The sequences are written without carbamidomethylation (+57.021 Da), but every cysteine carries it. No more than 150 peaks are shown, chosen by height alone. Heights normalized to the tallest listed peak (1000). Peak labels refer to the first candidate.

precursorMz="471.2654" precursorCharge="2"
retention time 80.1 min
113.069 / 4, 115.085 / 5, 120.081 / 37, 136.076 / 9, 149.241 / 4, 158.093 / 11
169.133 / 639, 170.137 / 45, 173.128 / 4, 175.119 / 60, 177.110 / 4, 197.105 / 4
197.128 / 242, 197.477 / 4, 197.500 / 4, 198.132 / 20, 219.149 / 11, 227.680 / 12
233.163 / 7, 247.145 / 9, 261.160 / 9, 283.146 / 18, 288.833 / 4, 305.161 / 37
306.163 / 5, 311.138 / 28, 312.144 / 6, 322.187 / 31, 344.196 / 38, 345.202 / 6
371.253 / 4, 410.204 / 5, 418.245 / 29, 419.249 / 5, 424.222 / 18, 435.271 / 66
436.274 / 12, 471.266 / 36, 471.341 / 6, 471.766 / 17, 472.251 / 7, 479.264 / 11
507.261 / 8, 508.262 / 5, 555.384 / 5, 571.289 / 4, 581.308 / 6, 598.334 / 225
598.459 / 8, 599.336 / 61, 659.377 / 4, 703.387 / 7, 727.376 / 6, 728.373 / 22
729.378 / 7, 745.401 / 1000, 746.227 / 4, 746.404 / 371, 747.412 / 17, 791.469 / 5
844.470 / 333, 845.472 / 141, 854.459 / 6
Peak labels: 175.119 [y1] | 322.187 [y2] | 435.271 [y3] | 598.334 [y4] | 745.401 [y5] | 844.470 [y6] | 197.128 [b2] | 344.196 [b3] | 507.261 [b4] | 158.093 [y1-NH3] | 305.161 [y2-NH3] | 418.245 [y3-NH3] | 581.308 [y4-NH3] | 728.373 [y5-NH3] | 169.133 [a2] | 479.264 [a4] | 471.266 [p++] | 219.149 [internal VF-CO] | 233.163 [internal LF-CO] | 247.145 [internal VF] | 261.160 [internal LF] | 283.146 [internal FY-CO] | 311.138 [internal FY] | 410.204 [internal VFY] | 424.222 [internal FYL] | 571.289 [internal FYLF] | 120.081 [imm(F)] | 136.076 [imm(Y)] | 170.137 [a2 isotope] | 198.132 [b2 isotope] | 306.163 [y2-NH3 isotope] | 312.144 [internal FY isotope] | 345.202 [b3 isotope] | 419.249 [y3-NH3 isotope] | 436.274 [y3 isotope] | 471.766 [p++ isotope] | 508.262 [b4 isotope] | 599.336 [y4 isotope] | 729.378 [y5-NH3 isotope] | 746.404 [y5 isotope] | 747.412 [y5 2nd isotope] | 845.472 [y6 isotope]
Top candidate: PVFYLFR, probability 99%
Modifications: none | Precursor mass error: -0.9 ppm | Matched intensity: 97% | Bond coverage: 6 of 6 | Protein match: Endoplasmic reticulum resident protein 29 (ERP29, P30040) | Residues: 116-122 | Species: Homo sapiens | Precursor neutral mass: 940.516 Da

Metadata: The sample is from Homo sapiens. Experimental condition: material: colon biopsy tissue; clinical group: severe ulcerative colitis; treatment: none (no infliximab history). Digestion of the proteins employed trypsin. The measurements used Orbitrap Exploris 480 as the mass spectrometer and HCD for fragmentation.